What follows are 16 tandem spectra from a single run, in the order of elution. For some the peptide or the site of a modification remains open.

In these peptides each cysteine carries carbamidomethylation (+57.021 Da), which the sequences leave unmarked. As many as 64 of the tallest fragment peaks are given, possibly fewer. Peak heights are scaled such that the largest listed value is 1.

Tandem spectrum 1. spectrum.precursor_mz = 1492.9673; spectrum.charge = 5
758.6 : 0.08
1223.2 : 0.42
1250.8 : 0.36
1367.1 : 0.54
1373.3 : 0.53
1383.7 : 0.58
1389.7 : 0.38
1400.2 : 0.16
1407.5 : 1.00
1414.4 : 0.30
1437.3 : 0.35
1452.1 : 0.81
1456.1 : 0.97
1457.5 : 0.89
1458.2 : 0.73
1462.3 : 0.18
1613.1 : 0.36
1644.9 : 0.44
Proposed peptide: no peptide assigned

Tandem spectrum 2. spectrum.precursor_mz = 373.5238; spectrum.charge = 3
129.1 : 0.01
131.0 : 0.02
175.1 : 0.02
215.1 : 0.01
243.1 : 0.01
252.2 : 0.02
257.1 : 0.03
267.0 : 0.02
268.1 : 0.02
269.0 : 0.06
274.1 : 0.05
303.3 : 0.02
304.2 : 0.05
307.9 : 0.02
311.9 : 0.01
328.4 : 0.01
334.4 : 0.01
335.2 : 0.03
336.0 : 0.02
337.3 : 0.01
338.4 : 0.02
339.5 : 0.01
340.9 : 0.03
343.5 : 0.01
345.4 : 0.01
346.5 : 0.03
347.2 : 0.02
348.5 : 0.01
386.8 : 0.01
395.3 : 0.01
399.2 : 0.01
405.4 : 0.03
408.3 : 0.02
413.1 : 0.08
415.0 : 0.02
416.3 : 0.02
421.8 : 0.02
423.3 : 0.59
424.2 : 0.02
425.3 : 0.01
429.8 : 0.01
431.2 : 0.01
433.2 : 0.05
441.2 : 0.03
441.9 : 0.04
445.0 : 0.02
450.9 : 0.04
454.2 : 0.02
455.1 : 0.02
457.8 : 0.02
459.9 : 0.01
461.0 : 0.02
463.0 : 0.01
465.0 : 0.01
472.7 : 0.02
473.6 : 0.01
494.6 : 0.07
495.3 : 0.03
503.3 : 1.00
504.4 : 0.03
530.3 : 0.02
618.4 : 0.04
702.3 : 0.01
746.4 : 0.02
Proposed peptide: ICVQGKEER 95%
Ion assignments:
m/z 175.1: y1
m/z 304.2: y2
m/z 433.2: y3
m/z 618.4: y5
m/z 423.3: y7 2+
m/z 503.3: y8 2+
m/z 274.1: b2

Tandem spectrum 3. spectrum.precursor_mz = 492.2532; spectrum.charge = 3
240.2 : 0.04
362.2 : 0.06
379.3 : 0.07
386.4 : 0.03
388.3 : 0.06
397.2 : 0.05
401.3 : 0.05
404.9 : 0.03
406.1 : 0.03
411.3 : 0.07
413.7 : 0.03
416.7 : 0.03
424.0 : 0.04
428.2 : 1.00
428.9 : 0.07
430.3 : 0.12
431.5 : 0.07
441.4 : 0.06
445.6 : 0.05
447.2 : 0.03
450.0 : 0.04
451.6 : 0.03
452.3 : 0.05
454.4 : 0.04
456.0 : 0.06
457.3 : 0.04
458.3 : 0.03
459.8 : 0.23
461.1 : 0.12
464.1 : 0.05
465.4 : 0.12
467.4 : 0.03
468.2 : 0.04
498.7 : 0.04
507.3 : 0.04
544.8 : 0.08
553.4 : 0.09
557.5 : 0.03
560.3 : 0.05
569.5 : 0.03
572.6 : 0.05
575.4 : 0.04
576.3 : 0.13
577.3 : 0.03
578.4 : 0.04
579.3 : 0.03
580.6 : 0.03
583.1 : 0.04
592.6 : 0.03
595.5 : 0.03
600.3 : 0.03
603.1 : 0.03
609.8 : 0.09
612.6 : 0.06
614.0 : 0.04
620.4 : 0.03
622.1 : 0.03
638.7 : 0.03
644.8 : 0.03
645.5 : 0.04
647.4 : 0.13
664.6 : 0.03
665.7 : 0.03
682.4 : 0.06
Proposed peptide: QQLKDSQADVSQK 99%
Ion assignments:
m/z 362.2: y3
m/z 461.1: y4
m/z 576.3: y5
m/z 647.4: y6
m/z 553.4: y10 2+
m/z 609.8: y11 2+
m/z 544.8: y10-NH3 2+ or y10-H2O 2+
m/z 577.3: y5 M+1

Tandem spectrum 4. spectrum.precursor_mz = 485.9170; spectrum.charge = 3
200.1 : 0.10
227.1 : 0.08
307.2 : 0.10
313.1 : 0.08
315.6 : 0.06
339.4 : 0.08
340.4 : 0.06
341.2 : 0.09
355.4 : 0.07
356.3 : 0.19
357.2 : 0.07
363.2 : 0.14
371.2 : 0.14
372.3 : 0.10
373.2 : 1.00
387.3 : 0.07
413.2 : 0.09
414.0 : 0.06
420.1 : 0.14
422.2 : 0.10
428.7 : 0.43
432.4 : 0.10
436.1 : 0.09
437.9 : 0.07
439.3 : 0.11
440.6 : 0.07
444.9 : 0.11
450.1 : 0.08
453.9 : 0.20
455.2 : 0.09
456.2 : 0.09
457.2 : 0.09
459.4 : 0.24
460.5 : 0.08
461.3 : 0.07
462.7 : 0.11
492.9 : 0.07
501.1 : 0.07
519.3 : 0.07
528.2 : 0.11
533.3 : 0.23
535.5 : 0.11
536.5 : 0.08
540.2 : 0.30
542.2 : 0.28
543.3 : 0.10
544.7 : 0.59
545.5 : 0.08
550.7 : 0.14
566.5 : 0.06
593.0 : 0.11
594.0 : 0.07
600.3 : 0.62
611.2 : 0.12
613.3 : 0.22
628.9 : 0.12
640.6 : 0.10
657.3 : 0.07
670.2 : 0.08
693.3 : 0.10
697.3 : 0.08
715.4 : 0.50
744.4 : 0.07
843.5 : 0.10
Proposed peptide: AKGVEQQDGAVPEK 99%
Ion assignments:
m/z 373.2: y3
m/z 543.3: y5
m/z 600.3: y6
m/z 715.4: y7
m/z 843.5: y8
m/z 422.2: y8 2+
m/z 550.7: y10 2+
m/z 628.9: y12 2+
m/z 693.3: y13 2+
m/z 200.1: b2
m/z 356.3: b4
m/z 613.3: b6
m/z 307.2: b6 2+
m/z 371.2: b7 2+
m/z 428.7: b8 2+
m/z 492.9: b10 2+
m/z 697.3: y7-H2O
m/z 533.3: b11-H2O 2+
m/z 457.2: b9 2+ or a5

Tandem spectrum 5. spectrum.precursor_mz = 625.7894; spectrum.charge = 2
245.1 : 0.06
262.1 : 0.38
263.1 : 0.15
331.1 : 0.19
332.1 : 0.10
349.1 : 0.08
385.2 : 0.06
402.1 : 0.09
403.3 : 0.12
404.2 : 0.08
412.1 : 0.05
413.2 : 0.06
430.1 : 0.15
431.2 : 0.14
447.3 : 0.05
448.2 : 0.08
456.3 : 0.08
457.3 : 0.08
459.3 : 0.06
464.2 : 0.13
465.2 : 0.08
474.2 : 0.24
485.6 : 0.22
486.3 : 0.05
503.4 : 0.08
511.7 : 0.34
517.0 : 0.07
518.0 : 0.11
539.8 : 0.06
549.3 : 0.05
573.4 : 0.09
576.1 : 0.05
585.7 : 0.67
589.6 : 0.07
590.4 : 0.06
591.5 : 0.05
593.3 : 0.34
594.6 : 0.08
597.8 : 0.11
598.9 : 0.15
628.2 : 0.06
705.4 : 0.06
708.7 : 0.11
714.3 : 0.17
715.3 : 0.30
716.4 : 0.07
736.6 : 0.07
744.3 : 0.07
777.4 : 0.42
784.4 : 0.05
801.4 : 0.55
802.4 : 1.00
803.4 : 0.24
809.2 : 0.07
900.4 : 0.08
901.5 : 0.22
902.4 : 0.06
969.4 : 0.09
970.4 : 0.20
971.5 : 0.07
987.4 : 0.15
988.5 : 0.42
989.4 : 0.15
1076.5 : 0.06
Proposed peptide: no reliable match

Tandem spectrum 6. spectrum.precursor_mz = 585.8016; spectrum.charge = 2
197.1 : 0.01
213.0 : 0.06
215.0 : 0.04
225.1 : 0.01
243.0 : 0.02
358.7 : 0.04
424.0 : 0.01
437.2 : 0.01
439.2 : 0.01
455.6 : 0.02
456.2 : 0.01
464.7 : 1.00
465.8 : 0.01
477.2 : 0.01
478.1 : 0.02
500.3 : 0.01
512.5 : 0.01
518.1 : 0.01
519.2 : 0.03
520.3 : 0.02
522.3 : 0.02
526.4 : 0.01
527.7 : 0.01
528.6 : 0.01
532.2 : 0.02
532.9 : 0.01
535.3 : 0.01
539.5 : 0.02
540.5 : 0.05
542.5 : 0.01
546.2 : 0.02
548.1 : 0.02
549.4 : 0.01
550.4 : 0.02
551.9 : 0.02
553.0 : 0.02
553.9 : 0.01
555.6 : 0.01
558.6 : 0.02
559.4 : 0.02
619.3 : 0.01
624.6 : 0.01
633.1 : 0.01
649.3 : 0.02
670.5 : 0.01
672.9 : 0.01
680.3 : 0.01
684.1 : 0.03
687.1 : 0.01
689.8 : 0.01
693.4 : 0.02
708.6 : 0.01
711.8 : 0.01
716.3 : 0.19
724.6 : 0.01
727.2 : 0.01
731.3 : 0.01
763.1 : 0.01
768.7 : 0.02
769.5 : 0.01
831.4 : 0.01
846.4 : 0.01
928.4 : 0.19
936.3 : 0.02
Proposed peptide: EIPDPSSINAK 90%
Ion assignments:
m/z 716.3: y7
m/z 358.7: y7 2+
m/z 928.4: y9
m/z 464.7: y9 2+
m/z 243.0: b2
m/z 455.6: y9-H2O 2+
m/z 215.0: a2

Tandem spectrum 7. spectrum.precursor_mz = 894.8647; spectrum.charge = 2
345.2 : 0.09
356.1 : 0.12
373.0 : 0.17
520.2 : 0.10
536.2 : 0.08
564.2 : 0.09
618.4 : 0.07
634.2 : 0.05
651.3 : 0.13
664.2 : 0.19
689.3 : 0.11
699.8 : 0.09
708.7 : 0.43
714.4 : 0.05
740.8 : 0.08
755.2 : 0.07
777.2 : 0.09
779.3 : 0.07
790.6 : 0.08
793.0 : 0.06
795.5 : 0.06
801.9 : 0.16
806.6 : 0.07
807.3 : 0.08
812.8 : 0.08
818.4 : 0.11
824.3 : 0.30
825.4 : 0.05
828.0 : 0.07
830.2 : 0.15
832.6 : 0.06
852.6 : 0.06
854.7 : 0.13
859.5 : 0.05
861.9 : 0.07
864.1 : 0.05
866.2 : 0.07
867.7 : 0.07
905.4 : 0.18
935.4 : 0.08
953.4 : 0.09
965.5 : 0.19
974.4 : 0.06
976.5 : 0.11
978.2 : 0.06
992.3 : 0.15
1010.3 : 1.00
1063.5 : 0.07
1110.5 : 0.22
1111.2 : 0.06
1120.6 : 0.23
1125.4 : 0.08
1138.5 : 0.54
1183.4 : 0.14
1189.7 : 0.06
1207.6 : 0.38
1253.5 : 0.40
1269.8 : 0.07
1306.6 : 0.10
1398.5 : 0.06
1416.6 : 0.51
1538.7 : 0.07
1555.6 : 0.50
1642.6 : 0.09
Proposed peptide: WWYDKGECGSGGGDSK 99%
Ion assignments:
m/z 520.2: y6
m/z 664.2: y8
m/z 824.3: y9
m/z 953.4: y10
m/z 1010.3: y11
m/z 1138.5: y12
m/z 1253.5: y13
m/z 1416.6: y14
m/z 708.7: y14 2+
m/z 801.9: y15 2+
m/z 373.0: b2
m/z 536.2: b3
m/z 651.3: b4
m/z 779.3: b5
m/z 965.5: b7
m/z 1125.4: b8
m/z 1555.6: b14
m/z 1642.6: b15
m/z 807.3: y9-NH3
m/z 935.4: y10-H2O
m/z 992.3: y11-H2O
m/z 618.4: y13-H2O 2+
m/z 1398.5: y14-H2O
m/z 699.8: y14-H2O 2+
m/z 793.0: y15-H2O 2+
m/z 634.2: b4-NH3
m/z 818.4: b6-H2O
m/z 345.2: a2
m/z 825.4: y9 M+1

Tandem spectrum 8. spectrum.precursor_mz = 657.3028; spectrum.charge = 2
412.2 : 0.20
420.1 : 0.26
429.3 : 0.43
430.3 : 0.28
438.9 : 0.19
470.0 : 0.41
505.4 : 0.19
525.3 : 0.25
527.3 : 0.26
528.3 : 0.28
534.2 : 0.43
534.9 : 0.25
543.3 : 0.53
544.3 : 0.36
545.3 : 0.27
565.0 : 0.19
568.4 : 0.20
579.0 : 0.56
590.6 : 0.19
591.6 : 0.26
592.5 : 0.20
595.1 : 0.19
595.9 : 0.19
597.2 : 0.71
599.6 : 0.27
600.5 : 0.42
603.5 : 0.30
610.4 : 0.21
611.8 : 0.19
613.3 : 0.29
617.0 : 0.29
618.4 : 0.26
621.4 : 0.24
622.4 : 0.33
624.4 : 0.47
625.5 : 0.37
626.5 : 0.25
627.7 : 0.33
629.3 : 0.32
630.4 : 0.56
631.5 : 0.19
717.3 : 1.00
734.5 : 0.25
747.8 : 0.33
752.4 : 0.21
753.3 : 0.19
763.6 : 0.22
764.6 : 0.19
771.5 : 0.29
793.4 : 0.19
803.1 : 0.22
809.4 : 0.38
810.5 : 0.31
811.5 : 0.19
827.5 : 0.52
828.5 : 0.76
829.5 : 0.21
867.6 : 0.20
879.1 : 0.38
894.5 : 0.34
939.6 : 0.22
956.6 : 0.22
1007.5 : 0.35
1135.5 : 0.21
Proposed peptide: unidentified

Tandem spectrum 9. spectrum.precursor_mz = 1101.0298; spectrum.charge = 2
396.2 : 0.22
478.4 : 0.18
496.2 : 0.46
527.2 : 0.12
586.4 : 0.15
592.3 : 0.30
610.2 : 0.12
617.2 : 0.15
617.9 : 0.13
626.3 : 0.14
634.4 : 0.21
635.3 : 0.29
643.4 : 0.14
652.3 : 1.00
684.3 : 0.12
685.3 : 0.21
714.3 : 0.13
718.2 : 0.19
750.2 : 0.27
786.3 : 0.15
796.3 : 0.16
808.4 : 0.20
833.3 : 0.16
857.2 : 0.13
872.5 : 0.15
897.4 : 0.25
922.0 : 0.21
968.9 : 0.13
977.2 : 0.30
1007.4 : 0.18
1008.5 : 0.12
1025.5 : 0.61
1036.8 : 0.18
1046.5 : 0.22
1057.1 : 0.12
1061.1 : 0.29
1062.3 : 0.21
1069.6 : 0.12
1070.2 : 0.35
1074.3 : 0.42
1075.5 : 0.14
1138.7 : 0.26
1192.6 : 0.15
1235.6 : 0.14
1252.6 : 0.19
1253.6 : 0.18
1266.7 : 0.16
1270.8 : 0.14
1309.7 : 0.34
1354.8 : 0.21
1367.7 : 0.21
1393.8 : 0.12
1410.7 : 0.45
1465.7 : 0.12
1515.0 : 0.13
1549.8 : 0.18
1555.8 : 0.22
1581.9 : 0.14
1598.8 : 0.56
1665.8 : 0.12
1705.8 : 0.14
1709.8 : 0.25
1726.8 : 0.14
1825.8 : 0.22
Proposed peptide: MVQVQGMTGNIQFDTYGRR 90%
Ion assignments:
m/z 652.3: y5
m/z 714.3: y12 2+
m/z 808.4: y14 2+
m/z 872.5: y15 2+
m/z 922.0: y16 2+
m/z 586.4: b5
m/z 643.4: b6
m/z 1046.5: b10
m/z 1549.8: b14
m/z 634.4: y5-H2O
m/z 897.4: y7-NH3
m/z 1025.5: y8-NH3
m/z 1252.6: y10-NH3
m/z 1309.7: y11-NH3
m/z 1410.7: y12-NH3
m/z 1598.8: y14-NH3
m/z 1726.8: y15-NH3
m/z 1825.8: y16-NH3
m/z 977.2: y17-H2O 2+
m/z 626.3: b6-NH3
m/z 635.3: y5-NH3 or y10 2+
m/z 1253.6: y10-NH3 M+1

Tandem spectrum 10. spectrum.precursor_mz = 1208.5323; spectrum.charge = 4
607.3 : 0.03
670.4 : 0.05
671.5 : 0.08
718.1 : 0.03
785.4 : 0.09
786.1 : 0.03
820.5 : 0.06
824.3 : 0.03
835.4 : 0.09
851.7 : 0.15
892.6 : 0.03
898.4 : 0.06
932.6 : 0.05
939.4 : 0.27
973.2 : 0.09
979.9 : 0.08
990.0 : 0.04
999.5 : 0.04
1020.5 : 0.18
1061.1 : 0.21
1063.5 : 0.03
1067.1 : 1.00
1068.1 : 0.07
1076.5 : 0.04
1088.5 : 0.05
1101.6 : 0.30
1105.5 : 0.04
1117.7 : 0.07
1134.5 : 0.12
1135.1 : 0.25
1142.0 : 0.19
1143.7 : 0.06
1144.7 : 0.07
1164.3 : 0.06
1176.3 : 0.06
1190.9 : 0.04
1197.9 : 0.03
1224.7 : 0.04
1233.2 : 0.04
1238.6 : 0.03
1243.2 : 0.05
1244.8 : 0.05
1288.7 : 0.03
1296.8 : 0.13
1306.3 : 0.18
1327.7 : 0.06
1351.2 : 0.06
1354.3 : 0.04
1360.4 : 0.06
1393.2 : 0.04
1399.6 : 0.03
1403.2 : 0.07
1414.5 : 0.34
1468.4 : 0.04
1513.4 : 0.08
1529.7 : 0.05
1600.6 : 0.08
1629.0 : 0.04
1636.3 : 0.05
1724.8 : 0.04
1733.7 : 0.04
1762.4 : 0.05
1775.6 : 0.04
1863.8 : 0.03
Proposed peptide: unidentified

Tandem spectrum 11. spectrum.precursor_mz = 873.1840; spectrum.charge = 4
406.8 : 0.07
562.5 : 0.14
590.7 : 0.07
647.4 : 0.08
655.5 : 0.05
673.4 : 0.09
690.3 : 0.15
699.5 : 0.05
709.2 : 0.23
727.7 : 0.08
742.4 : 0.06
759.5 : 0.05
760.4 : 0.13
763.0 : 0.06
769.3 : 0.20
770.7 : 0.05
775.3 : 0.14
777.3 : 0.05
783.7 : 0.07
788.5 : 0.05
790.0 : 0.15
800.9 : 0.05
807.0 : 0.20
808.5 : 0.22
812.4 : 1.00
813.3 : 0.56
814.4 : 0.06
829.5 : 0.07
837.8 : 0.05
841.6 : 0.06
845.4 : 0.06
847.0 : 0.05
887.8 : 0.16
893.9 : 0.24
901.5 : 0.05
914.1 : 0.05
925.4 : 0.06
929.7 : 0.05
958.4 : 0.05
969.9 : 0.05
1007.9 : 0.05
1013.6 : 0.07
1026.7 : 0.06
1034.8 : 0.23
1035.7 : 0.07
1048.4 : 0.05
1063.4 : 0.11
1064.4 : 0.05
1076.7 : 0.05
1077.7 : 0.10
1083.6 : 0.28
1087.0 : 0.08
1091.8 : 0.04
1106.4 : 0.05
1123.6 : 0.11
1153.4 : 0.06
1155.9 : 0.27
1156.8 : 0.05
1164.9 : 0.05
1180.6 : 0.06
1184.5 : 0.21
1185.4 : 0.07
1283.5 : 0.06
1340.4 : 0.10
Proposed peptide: LEPLGPGGVSGRPGKDPGEPAVLEGPTLPCCYGR 90%
Ion assignments:
m/z 812.4: y6
m/z 406.8: y6 2+
m/z 925.4: y7
m/z 1123.6: y9
m/z 562.5: y9 2+
m/z 1180.6: y10
m/z 845.4: y15 2+
m/z 1083.6: y32 3+
m/z 759.5: b16 2+
m/z 1034.8: b22 2+
m/z 690.3: b22 3+
m/z 1155.9: b24 2+
m/z 1184.5: b25 2+
m/z 790.0: b25 3+
m/z 893.9: b28 3+
m/z 1087.0: b32 3+
m/z 813.3: y6 M+1

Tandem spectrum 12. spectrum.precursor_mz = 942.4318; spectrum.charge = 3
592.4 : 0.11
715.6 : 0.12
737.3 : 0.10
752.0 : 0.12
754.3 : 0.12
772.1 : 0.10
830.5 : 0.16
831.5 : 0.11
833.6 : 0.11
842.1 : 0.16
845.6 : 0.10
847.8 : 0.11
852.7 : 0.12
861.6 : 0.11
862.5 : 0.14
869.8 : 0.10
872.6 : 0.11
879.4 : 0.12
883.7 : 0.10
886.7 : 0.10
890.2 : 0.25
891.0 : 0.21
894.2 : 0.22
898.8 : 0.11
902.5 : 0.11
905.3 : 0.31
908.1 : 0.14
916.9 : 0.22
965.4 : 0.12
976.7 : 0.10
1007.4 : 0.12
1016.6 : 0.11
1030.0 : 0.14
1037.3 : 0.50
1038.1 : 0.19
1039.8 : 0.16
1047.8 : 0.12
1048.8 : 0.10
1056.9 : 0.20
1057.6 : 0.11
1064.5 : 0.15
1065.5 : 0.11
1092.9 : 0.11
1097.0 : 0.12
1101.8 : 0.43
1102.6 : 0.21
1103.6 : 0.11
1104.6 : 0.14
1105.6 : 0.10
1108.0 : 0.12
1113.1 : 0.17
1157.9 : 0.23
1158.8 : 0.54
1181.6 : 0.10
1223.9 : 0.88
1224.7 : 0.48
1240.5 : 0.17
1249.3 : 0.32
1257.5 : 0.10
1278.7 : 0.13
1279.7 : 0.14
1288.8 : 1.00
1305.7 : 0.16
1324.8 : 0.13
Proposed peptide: unidentified

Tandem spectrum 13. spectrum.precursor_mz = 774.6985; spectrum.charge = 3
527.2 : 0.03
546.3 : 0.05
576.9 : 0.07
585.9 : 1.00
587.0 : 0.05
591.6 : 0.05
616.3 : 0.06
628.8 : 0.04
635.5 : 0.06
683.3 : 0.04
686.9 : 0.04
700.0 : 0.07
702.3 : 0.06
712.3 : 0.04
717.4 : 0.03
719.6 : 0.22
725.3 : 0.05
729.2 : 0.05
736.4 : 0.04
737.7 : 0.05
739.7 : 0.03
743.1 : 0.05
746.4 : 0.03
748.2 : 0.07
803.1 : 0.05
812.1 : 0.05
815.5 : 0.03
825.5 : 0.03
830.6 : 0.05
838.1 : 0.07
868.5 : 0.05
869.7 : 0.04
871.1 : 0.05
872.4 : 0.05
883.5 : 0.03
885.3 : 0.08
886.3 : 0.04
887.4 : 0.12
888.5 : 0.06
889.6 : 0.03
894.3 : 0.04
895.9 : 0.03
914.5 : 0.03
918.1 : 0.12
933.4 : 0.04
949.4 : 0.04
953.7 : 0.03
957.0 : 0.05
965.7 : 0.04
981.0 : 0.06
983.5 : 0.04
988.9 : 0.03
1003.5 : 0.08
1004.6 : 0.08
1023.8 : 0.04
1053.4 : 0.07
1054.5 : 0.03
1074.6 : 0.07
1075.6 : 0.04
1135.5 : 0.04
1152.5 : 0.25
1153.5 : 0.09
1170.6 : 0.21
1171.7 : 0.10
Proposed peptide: unknown

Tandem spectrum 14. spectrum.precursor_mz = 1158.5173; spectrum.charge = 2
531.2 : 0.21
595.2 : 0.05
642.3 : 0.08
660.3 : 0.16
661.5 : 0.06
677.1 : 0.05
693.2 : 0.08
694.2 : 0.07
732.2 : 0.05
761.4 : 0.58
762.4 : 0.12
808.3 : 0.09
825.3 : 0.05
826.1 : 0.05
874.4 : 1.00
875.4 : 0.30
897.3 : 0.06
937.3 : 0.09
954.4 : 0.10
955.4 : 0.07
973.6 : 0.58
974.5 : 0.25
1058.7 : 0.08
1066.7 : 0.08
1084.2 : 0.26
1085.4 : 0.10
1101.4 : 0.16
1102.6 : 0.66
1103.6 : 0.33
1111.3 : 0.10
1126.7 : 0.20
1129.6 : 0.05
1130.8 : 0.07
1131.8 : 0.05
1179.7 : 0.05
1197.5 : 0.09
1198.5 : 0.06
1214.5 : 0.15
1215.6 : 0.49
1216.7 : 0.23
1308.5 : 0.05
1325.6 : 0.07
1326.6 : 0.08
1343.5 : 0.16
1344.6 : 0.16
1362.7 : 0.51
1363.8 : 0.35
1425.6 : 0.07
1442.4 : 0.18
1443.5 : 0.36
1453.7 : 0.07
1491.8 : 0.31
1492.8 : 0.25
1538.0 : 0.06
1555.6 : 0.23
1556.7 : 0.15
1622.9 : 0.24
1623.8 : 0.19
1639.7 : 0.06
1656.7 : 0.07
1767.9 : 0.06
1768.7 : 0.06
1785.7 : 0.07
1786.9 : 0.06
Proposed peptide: no reliable match

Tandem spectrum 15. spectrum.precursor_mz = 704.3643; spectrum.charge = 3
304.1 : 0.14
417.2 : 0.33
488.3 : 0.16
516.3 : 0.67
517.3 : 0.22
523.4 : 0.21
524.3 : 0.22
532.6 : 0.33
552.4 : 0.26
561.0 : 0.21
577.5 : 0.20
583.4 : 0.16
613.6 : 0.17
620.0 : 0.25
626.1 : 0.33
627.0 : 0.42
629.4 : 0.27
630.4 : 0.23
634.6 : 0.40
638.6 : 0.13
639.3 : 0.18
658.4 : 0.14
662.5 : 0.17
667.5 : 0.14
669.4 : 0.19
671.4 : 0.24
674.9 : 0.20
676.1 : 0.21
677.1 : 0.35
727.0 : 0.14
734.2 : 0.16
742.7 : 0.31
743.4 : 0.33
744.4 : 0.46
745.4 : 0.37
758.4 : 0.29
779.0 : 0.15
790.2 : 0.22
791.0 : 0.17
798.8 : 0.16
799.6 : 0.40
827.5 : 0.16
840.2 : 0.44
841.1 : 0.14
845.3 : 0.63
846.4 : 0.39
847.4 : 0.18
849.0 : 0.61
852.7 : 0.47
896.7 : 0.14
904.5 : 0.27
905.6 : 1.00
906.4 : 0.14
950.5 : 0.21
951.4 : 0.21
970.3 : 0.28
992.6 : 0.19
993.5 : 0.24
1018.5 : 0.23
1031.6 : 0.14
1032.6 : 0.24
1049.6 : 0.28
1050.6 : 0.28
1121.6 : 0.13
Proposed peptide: not identified

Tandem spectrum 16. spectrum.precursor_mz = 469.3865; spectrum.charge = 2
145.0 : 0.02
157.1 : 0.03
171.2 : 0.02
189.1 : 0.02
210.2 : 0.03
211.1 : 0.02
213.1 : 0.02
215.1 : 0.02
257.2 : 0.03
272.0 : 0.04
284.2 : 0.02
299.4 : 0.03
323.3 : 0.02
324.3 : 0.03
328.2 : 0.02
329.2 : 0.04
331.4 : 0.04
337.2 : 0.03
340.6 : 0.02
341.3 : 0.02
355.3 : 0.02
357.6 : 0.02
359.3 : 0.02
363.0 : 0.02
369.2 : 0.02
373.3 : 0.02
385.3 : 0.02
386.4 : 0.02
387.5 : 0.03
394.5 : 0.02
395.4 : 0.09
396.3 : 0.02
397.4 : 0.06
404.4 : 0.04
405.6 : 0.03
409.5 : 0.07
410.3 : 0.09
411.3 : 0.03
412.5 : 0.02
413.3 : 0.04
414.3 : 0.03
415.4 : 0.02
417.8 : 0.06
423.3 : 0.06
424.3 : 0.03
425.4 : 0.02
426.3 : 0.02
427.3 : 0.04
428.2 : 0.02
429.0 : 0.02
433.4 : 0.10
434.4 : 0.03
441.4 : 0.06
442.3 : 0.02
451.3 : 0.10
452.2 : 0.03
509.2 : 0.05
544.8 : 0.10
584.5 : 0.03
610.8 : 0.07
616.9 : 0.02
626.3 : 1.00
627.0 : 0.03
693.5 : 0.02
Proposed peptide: not identified

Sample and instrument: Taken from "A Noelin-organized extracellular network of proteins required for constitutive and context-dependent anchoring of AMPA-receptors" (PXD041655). Species listed for the study: Mus musculus and Rattus norvegicus. Protease used: trypsin. MS/MS fragmentation: CID. Fragment masses are of low resolution, good to about 0.5 m/z.